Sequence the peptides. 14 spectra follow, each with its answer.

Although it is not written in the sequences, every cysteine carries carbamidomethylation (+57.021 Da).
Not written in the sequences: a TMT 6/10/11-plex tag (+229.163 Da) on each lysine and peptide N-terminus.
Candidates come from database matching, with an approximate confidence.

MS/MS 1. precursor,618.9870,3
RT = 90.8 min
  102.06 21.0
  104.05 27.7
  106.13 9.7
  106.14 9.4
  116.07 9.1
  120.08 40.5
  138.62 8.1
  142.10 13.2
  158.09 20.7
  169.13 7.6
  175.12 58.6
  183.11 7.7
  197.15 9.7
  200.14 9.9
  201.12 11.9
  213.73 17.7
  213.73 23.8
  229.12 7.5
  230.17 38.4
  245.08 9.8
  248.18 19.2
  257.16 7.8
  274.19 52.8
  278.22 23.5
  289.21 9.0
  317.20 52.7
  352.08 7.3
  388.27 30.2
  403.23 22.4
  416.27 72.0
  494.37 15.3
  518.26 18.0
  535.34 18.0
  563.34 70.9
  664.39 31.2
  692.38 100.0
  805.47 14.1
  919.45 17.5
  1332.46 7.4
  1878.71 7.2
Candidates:
1. SVFEIMSSNLDEVR (0.99)
Assignments: {"imm(E)": 102.06, "imm(M)": 104.05, "imm(F)": 120.08, "y1-NH3+": 158.09, "y1+": 175.12, "internal LD-CO": 201.12, "internal LD": 229.12, "whole tag": 230.17, "internal DE": 245.08, "y2-NH3+": 257.16, "y2+": 274.19, "a1+": 289.21, "b1+": 317.20, "a2+": 388.27, "y3+": 403.23, "b2+": 416.27, "y4+": 518.26, "a3+": 535.34, "b3+": 563.34, "a4+": 664.39, "b4+": 692.38, "b5+": 805.47, "y8+": 919.45}

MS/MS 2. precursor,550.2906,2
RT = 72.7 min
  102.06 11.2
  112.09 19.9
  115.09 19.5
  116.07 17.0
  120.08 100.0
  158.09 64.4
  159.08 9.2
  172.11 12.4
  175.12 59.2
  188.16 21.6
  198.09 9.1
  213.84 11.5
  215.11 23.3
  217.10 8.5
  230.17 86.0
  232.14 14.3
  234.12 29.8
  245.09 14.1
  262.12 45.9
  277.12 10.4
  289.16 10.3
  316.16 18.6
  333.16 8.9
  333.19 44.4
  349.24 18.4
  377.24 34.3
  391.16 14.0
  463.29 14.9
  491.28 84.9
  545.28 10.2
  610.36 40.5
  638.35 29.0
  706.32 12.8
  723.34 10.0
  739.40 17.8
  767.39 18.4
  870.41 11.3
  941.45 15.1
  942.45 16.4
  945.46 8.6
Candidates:
1. FNFETGR (0.99)
Assignments: {"imm(E)": 102.06, "imm(R-NH3)": 112.09, "imm(F)": 120.08, "y1-NH3+": 158.09, "internal TG": 159.08, "y1+": 175.12, "y2-NH3+": 215.11, "whole tag": 230.17, "y2+": 232.14, "internal NF-CO": 234.12, "internal NF": 262.12, "internal FE": 277.12, "y3-NH3+": 316.16, "y3+": 333.19, "a1+": 349.24, "b1+": 377.24, "internal NFE": 391.16, "a2+": 463.29, "b2+": 491.28, "a3+": 610.36, "b3+": 638.35, "y6-NH3+": 706.32, "y6+": 723.34, "a4+": 739.40, "b4+": 767.39}

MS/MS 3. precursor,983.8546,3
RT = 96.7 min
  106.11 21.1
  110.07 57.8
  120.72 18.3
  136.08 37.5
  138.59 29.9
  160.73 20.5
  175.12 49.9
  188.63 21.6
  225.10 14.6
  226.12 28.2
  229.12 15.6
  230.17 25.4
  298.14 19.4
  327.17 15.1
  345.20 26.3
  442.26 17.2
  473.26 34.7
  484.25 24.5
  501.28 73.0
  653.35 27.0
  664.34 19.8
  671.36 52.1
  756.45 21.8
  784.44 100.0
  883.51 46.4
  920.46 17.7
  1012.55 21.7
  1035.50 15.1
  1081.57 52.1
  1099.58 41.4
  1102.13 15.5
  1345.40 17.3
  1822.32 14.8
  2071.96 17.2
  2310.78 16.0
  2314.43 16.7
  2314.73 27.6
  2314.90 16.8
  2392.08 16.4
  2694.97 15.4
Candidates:
1. DQPTLVESLIIAEYLDQQYPQTR (0.99)
Assignments: {"imm(Y)": 136.08, "y2++": 138.59, "y1+": 175.12, "internal QP": 226.12, "internal VE": 229.12, "whole tag": 230.17, "internal QPT": 327.17, "b1+": 345.20, "b2+": 473.26, "y4-NH3+": 484.25, "y4+": 501.28, "b4-H2O+": 653.35, "y5+": 664.34, "b4+": 671.36, "a5+": 756.45, "b5+": 784.44, "b6+": 883.51, "y7+": 920.46, "b7+": 1012.55, "b8-H2O+": 1081.57, "b8+": 1099.58}

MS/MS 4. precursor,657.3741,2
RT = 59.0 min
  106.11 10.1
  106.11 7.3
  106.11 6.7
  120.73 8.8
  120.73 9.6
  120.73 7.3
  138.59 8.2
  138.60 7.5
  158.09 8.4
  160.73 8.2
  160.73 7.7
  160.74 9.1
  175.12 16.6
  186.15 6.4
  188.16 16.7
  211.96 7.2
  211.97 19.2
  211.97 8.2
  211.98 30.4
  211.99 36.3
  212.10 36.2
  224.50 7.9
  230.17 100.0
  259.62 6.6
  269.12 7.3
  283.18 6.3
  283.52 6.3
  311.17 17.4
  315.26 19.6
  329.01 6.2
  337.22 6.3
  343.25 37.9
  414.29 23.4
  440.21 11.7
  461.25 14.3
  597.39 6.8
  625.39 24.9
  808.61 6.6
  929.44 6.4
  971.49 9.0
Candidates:
1. IAPNVEASQR (0.98)
Assignments: {"y1-NH3+": 158.09, "y1+": 175.12, "whole tag": 230.17, "internal PNV": 311.17, "a1+": 315.26, "b1+": 343.25, "b2+": 414.29, "internal PNVE": 440.21, "y4+": 461.25, "a4+": 597.39, "b4+": 625.39, "y9+": 971.49}

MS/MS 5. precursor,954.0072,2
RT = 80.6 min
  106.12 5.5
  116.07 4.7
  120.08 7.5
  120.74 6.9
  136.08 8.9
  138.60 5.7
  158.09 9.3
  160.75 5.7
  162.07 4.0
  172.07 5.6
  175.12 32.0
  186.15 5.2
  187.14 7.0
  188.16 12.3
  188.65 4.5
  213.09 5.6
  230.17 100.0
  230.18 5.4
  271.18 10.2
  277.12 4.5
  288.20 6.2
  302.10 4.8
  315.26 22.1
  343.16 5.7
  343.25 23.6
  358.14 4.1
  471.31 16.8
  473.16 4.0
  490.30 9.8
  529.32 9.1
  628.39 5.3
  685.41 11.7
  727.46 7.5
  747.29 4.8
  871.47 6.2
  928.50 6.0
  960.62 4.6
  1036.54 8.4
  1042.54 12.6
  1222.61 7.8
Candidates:
1. IQVDADGNVFETTLR (0.99)
Assignments: {"imm(F)": 120.08, "y1-NH3+": 158.09, "internal GN": 172.07, "y1+": 175.12, "whole tag": 230.17, "y2-NH3+": 271.18, "internal FE": 277.12, "y2+": 288.20, "internal DAD": 302.10, "a1+": 315.26, "internal QVD": 343.16, "b1+": 343.25, "internal ADGN": 358.14, "b2+": 471.31, "y4+": 490.30, "b4+": 685.41, "b6+": 871.47, "b7+": 928.50, "y9+": 1036.54, "b8+": 1042.54, "y11+": 1222.61}

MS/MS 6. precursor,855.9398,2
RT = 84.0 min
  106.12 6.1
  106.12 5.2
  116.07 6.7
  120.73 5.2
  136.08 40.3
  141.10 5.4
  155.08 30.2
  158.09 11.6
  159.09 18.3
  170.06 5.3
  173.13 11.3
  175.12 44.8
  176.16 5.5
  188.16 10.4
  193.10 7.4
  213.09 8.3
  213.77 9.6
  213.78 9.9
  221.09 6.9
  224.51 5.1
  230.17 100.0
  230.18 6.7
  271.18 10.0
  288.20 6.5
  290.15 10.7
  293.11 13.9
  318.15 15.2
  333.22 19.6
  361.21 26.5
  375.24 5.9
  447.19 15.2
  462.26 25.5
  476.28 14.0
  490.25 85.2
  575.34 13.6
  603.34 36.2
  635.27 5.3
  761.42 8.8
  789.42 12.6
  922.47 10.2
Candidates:
1. MELWPGYETSIR (0.99)
Assignments: {"imm(Y)": 136.08, "internal PG": 155.08, "y1-NH3+": 158.09, "imm(W)": 159.09, "y1+": 175.12, "internal GY-CO": 193.10, "internal GY": 221.09, "whole tag": 230.17, "y2-NH3+": 271.18, "y2+": 288.20, "internal YE": 293.11, "internal PGY": 318.15, "a1+": 333.22, "b1+": 361.21, "y3+": 375.24, "internal PGYE": 447.19, "a2+": 462.26, "y4+": 476.28, "b2+": 490.25, "a3+": 575.34, "b3+": 603.34, "internal PGYETS": 635.27, "a4+": 761.42, "b4+": 789.42, "y8+": 922.47}

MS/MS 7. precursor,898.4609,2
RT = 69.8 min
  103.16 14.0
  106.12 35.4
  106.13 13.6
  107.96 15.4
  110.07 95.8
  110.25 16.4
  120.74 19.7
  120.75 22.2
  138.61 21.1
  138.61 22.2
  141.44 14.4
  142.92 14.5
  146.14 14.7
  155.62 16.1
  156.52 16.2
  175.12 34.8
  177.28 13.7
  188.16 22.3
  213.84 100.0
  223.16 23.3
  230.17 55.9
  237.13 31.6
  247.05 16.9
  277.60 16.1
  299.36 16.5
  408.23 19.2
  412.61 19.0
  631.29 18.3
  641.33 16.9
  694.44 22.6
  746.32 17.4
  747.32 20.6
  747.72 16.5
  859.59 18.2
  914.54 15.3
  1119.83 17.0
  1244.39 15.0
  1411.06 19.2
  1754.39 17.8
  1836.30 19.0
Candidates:
1. GNDDDIQDGLVHIR (0.90)
Assignments: {"imm(H)": 110.07, "y1+": 175.12, "whole tag": 230.17, "y3-NH3+": 408.23, "b4+": 631.29, "y6+": 694.44, "b5+": 746.32}

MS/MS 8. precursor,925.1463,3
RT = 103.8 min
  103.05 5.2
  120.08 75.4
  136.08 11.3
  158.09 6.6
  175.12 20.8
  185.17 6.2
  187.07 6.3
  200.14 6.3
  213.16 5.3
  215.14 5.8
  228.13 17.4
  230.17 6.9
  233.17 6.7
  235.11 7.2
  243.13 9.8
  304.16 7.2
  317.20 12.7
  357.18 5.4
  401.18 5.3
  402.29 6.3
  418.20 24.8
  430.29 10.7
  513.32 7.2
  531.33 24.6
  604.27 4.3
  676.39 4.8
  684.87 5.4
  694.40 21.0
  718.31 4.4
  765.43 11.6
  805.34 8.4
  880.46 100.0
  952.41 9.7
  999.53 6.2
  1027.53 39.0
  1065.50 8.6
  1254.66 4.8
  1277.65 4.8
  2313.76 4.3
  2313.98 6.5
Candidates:
1. SITYADFINLELVLFSNADNER (0.99)
Assignments: {"imm(F)": 120.08, "imm(Y)": 136.08, "y1-NH3+": 158.09, "y1+": 175.12, "internal LV-CO": 185.17, "internal AD": 187.07, "internal IN-CO": 200.14, "internal LV": 213.16, "internal IT": 215.14, "internal IN": 228.13, "whole tag": 230.17, "internal YA": 235.11, "internal LE": 243.13, "y2+": 304.16, "b1+": 317.20, "internal NLE": 357.18, "y3-NH3+": 401.18, "a2+": 402.29, "y3+": 418.20, "b2+": 430.29, "b3-H2O+": 513.32, "b3+": 531.33, "y5+": 604.27, "b4-H2O+": 676.39, "b4+": 694.40, "y6+": 718.31, "b5+": 765.43, "y7+": 805.34, "b6+": 880.46, "y8+": 952.41, "a7+": 999.53, "b7+": 1027.53, "y9+": 1065.50, "b9+": 1254.66, "y11+": 1277.65}

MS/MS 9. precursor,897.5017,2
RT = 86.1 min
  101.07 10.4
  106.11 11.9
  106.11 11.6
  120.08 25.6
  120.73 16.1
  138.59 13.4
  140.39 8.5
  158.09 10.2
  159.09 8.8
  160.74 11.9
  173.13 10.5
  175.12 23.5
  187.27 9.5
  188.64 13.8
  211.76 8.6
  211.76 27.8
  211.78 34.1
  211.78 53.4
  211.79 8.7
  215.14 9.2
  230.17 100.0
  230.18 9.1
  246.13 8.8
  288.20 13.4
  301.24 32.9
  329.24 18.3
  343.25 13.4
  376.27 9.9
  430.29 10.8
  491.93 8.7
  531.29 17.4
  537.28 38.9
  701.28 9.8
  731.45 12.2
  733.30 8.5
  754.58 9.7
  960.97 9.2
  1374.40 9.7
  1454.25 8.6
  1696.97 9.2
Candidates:
1. VTLTSIIQGDAGFSR (0.90)
Assignments: {"imm(Q)": 101.07, "imm(F)": 120.08, "y1-NH3+": 158.09, "y1+": 175.12, "whole tag": 230.17, "a1+": 301.24, "b1+": 329.24, "b2+": 430.29, "y5+": 537.28, "b5+": 731.45}

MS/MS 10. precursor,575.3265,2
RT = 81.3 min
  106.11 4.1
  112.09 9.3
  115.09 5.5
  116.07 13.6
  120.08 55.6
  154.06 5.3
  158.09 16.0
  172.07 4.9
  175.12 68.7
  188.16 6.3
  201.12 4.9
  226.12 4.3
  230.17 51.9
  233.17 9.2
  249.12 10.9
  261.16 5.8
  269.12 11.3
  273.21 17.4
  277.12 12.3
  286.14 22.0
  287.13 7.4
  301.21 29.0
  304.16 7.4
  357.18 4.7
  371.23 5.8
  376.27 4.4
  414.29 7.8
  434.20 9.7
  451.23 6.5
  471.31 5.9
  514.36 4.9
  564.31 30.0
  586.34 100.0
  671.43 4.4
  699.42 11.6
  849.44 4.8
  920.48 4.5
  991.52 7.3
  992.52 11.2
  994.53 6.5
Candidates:
1. ALGDIFER (0.99)
Assignments: {"imm(R-NH3)": 112.09, "imm(F)": 120.08, "y1-NH3+": 158.09, "y1+": 175.12, "whole tag": 230.17, "internal IF-CO": 233.17, "internal FE-CO": 249.12, "internal IF": 261.16, "a1+": 273.21, "internal FE": 277.12, "internal LGD": 286.14, "y2-NH3+": 287.13, "b1+": 301.21, "y2+": 304.16, "b2+": 414.29, "y3-NH3+": 434.20, "y3+": 451.23, "b3+": 471.31, "y4+": 564.31, "b4+": 586.34, "a5+": 671.43, "b5+": 699.42, "y7+": 849.44}

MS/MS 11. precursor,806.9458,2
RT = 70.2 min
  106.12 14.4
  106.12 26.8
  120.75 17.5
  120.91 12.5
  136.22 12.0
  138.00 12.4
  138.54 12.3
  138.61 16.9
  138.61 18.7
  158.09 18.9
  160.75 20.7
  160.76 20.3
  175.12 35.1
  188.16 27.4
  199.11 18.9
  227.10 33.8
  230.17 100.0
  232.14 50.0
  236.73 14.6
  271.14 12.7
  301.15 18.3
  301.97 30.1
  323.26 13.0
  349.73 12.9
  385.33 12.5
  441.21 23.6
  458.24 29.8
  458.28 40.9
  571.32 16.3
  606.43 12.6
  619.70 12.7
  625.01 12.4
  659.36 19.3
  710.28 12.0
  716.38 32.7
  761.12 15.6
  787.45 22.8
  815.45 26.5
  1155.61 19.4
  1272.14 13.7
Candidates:
1. LDSNGVQVLPEGR (0.99)
Assignments: {"y1-NH3+": 158.09, "y1+": 175.12, "whole tag": 230.17, "y2+": 232.14, "internal NGV": 271.14, "y4-NH3+": 441.21, "y4+": 458.24, "b2+": 458.28, "y5+": 571.32, "b4+": 659.36, "b5+": 716.38, "a6+": 787.45, "b6+": 815.45, "y11+": 1155.61}

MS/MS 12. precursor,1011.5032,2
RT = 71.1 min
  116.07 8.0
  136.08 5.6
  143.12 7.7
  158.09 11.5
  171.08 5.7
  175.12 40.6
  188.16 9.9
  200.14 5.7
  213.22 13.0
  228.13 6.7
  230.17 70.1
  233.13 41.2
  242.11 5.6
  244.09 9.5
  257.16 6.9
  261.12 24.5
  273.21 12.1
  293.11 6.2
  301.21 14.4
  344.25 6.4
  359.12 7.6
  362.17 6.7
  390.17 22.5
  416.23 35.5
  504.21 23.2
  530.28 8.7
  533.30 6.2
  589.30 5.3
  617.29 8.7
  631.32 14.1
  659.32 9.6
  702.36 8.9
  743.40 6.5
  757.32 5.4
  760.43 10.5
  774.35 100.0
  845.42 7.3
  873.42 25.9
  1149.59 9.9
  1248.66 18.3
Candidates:
1. ADNEDVPYENLSTAVR (0.99)
Assignments: {"imm(Y)": 136.08, "y1-NH3+": 158.09, "y1+": 175.12, "internal NL-CO": 200.14, "internal NL": 228.13, "whole tag": 230.17, "internal PY-CO": 233.13, "internal NE": 244.09, "y2-NH3+": 257.16, "internal PY": 261.12, "a1+": 273.21, "internal YE": 293.11, "b1+": 301.21, "internal DNE": 359.12, "internal PYE": 390.17, "b2+": 416.23, "internal PYEN": 504.21, "b3+": 530.28, "y5+": 533.30, "internal PYENL": 617.29, "a4+": 631.32, "b4+": 659.32, "y7-NH3+": 743.40, "b5-NH3+": 757.32, "y7+": 760.43, "b5+": 774.35, "a6+": 845.42, "b6+": 873.42, "y10+": 1149.59, "y11+": 1248.66}

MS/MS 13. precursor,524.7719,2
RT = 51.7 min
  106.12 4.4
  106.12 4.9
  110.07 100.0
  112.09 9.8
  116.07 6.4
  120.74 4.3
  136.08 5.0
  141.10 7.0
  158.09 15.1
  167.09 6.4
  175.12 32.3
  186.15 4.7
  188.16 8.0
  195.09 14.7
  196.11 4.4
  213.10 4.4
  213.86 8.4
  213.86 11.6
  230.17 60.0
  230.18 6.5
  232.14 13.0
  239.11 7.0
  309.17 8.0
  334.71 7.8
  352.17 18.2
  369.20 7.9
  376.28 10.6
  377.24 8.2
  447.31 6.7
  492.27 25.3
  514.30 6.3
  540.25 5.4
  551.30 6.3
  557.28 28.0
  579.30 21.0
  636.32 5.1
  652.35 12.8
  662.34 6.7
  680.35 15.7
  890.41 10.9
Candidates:
1. FDSTHGR (0.99)
Assignments: {"imm(H)": 110.07, "imm(R-NH3)": 112.09, "y1-NH3+": 158.09, "internal HG-CO": 167.09, "y1+": 175.12, "internal HG": 195.09, "whole tag": 230.17, "y2+": 232.14, "internal TH": 239.11, "y3-NH3+": 352.17, "y3+": 369.20, "b1+": 377.24, "b2+": 492.27, "y5-NH3+": 540.25, "a3+": 551.30, "y5+": 557.28, "b3+": 579.30, "a4+": 652.35, "b4-H2O+": 662.34, "b4+": 680.35}

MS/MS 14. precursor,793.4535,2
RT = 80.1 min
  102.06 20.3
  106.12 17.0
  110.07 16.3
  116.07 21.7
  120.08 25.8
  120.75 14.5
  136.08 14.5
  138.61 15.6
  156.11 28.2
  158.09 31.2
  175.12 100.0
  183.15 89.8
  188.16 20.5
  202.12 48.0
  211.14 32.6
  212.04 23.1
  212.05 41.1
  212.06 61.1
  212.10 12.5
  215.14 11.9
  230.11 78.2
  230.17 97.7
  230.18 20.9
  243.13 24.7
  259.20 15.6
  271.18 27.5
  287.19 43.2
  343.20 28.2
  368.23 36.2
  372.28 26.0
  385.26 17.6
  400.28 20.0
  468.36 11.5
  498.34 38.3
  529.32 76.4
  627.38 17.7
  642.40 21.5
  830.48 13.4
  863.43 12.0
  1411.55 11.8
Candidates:
1. GLELSTEELPIR (0.99)
Assignments: {"imm(E)": 102.06, "y1-NH3+": 158.09, "y1+": 175.12, "whole tag": 230.17, "a1+": 259.20, "y2-NH3+": 271.18, "b1+": 287.19, "y3-NH3+": 368.23, "a2+": 372.28, "y3+": 385.26, "b2+": 400.28, "y4+": 498.34, "b3+": 529.32, "y5+": 627.38, "b4+": 642.40, "b6+": 830.48}

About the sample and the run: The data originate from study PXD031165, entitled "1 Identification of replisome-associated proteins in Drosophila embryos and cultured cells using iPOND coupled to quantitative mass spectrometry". The sample was sourced from Drosophila melanogaster. The protein sample was treated with trypsin for digestion. Fragmentation mode: HCD.